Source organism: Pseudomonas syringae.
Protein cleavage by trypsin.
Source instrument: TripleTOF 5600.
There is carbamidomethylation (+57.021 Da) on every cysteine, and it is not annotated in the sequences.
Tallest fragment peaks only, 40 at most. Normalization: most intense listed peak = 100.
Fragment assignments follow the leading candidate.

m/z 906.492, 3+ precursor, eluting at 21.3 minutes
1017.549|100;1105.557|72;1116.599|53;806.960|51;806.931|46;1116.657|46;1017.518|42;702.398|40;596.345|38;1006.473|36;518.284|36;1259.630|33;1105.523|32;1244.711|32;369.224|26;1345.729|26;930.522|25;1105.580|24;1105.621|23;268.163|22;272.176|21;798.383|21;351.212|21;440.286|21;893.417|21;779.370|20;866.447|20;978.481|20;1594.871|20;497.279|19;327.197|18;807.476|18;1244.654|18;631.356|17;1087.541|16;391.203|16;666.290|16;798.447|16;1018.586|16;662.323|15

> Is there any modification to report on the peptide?
None.

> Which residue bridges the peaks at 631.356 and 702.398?
Gap 71.042: alanine (A), residue mass 71.037.

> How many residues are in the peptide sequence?
It has 26 residues.

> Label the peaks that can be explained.
518.28: y4; 631.36: y5 +I; 702.40: y6 +A; 930.52: y8 +DI; 1017.55: y9 +S; 1116.60: y10 +V; 1244.65: y11 +Q; 1345.73: y12 +T; 806.93: y15++ +PGL; 327.20: b3 +LVN; 440.29: b4 +I; 1006.47: b10; 1105.56: b11 +V; 1259.63: b13 +PG; 798.45: y7-NH3; 1594.87: y15-H2O; 1087.54: b11-H2O; 978.48: a10; 268.16: int(PGL)

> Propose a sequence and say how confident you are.
LVNIDSGSGYVPGLTQVSDIAIEELK
Reliability: almost certain

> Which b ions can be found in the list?
b3, b4, b10, b11 and b13.

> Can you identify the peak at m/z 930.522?
For m/z 930.522, the assignment is y8: the last 8 residues (DIAIEELK), charge 1+.

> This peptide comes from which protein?
M20/M25/M40 family metallo-hydrolase (YA0595_24615, A0AAW4E2W5), residues 52 to 77.

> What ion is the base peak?
You are looking at y9 at m/z 1017.549, which corresponds to the last 9 residues (SDIAIEELK), charge 1+.